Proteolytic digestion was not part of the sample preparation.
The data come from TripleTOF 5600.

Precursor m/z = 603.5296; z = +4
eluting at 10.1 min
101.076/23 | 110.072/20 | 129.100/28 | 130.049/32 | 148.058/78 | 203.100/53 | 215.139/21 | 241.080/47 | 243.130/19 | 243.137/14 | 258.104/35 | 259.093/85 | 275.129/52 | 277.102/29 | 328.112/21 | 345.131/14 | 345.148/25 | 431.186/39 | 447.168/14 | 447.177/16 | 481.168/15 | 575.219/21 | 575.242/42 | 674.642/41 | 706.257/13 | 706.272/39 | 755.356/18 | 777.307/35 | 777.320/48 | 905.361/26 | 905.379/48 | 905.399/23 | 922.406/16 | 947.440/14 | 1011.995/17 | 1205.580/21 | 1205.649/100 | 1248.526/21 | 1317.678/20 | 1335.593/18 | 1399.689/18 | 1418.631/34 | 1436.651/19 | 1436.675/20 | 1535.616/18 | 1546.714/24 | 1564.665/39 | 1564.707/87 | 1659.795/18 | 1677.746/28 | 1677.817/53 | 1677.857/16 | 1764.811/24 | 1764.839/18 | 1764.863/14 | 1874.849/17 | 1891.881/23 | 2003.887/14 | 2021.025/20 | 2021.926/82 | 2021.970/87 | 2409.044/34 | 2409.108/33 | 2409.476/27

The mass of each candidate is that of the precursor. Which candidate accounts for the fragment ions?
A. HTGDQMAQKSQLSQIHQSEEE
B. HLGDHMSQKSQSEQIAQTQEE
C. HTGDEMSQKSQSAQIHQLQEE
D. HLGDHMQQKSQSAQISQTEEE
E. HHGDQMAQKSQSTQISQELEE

E, which is HHGDQMAQKSQSTQISQELEE. A count of matched b and y ions gives 3 for A, 3 for B, 4 for C, 4 for D and 18 for E.

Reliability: 99%
Matched peaks: 110.072 is immonium H, 130.049 is y1-18, 148.058 is y1, 215.139 is EL-28 internal, 243.137 is EL internal, 258.104 is QE internal, 259.093 is y2-18, 275.129 is b2, 277.102 is y2, 345.131 is b6-17(2+), 345.148 is b9(3+), 447.177 is b4, 575.242 is b5, 674.642 is b18(3+), 706.272 is b6, 755.356 is b20(3+), 777.307 is b7, 905.361 is b8, 1248.526 is b11, 1335.593 is b12, 1418.631 is b13-18, 1436.651 is b13, 1546.714 is b14-18, 1564.707 is b14, 1659.795 is b15-18, 1677.746 is b15, 1764.811 is b16, 1874.849 is b17-18, 2003.887 is b18-18, 2021.926 is b18